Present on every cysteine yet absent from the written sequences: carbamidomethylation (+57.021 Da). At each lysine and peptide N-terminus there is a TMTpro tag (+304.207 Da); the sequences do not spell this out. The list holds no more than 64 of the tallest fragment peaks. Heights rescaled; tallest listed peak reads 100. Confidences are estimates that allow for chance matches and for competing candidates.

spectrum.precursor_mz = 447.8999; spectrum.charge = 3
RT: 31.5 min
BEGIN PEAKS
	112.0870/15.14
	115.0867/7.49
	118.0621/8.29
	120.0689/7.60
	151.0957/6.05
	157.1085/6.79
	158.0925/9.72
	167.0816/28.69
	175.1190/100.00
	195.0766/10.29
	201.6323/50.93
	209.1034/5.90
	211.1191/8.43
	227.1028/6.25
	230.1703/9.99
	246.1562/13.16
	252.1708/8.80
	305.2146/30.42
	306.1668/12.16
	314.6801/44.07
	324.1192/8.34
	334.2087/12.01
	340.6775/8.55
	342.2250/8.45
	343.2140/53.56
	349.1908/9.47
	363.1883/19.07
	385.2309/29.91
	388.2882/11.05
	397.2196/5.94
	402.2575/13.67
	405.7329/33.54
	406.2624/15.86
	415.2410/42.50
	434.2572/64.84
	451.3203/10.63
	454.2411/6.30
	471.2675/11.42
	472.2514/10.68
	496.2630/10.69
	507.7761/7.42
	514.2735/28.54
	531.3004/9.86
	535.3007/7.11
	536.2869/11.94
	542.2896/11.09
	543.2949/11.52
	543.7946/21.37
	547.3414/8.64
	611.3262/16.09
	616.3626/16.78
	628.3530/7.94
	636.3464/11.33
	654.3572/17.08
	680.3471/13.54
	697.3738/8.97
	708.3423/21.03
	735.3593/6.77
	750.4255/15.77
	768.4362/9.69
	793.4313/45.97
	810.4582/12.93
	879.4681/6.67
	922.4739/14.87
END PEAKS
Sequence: ELS[Phospho]PEARR
Assignment confidence: 99%
Mods: phosphorylation on S3; Theoretical neutral mass: 1340.6774 Da; Precursor mass error: +0.3 ppm; Taxon: Homo sapiens
Assignments: R-NH3 immonium 112.0870, y1-H2O 157.1085, y1-NH3 158.0925, y1 175.1190, y3^2 201.6323, int PE 227.1028, cleaved tag 305.2146, y5-NH3^2 306.1668, y5^2 314.6801, y6-H3PO4^2 349.1908, y3-NH3 385.2309, y3 402.2575, y7-H3PO4^2 405.7329, a1 406.2624, parent-H3PO4^3 415.2410, b1 434.2572, int PEAR 454.2411, y4-NH3 514.2735, y4 531.3004, b7-H3PO4^2 535.3007, b2 547.3414, y5-NH3 611.3262, b3-H3PO4 616.3626, y5 628.3530, y6-H3PO4 697.3738, y7-H3PO4 810.4582

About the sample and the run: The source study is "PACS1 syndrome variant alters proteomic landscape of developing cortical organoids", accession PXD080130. Biological source: Homo sapiens. Sample details: material: cortical organoids. Protease for the digest: trypsin. The measurements used Orbitrap Fusion Lumos as the mass spectrometer and HCD for fragmentation.